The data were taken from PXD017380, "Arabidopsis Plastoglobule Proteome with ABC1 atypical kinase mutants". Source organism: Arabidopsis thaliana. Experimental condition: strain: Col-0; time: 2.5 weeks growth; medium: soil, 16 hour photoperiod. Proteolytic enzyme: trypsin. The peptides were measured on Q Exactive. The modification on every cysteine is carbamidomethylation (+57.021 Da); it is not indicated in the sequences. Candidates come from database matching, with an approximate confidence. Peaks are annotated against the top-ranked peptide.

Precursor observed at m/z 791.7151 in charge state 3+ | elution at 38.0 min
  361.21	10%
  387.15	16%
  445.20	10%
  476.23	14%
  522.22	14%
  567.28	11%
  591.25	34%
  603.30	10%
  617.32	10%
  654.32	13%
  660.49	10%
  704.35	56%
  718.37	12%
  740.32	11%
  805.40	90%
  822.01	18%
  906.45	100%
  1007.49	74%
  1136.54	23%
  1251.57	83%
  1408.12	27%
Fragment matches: 906.45 = y8+ | 805.40 = y7+ | 1251.57 = y11+ | 1007.49 = y9+ | 704.35 = y6+ | 591.25 = y5+ | 1136.54 = y10+ | 476.23 = y4+ | 445.20 = TLDD internal | 361.21 = y3+ | 603.30 = b6+
Peptide call: VVDSTTITASFDETTTLDDVDK (90%)
Precursor error: +4.9 ppm
Intensity explained: 78%
Bond coverage: 10 of 21
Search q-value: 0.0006
Precursor neutral mass: 2372.123 Da